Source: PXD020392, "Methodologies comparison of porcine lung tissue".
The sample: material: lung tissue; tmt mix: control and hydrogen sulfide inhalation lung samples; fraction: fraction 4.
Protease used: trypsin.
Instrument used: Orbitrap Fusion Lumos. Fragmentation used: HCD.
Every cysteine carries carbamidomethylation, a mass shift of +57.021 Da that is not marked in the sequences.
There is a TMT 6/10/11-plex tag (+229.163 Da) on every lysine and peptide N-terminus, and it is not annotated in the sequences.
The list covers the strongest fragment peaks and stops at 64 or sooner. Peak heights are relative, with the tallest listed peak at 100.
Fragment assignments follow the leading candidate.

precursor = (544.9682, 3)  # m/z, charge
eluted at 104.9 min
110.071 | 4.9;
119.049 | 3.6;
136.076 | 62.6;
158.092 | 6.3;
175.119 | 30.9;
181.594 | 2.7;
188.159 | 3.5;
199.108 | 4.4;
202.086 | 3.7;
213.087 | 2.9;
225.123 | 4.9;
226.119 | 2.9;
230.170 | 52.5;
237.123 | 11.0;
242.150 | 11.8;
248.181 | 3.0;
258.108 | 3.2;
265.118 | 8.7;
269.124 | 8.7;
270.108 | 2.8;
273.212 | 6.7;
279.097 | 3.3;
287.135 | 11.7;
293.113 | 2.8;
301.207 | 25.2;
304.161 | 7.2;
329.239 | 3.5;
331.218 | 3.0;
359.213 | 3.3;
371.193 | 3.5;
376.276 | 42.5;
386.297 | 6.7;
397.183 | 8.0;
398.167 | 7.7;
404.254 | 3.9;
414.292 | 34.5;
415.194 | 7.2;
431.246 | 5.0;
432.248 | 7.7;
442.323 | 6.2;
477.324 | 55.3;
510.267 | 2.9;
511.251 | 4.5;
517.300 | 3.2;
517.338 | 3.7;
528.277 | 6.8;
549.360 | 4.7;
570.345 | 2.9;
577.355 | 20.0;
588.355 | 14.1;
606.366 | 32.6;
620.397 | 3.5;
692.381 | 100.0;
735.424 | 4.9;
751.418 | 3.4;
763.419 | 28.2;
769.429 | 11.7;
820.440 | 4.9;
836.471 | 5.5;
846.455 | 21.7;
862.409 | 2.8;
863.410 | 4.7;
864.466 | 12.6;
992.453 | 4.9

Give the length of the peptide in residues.
Length: 10 residues.

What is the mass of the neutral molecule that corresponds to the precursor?
1631.883 Da, where the mass equals 3 times (m/z − 1.00728).

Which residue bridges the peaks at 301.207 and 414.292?
Delta = 113.085; match: leucine or isoleucine (L/I) (residue mass 113.084).

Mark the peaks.
b4	692.381
immonium Y	136.076
y2	477.324
cleaved tag	230.170
y1	376.276
b2	414.292
y3	606.366
b5	763.419
b1	301.207
b6-H2O	846.455
b3	577.355
y3-H2O	588.355
b6	864.466
y4	769.429
int. TY-CO	237.123
int. TY	265.118
a2	386.297
a1	273.212
a6	836.471
a5	735.424
a3	549.360
y4-H2O	751.418
int. YD	279.097
int. YE	293.113

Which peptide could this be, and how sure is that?
ALYDATYETK (prob. 0.99)

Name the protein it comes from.
Cofilin-1 (CFL1, P10668), residues 83 to 92; number of other genes with the same peptide: 9.

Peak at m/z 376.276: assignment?
For m/z 376.276, the assignment is y1: the last residue (K), charge 1+.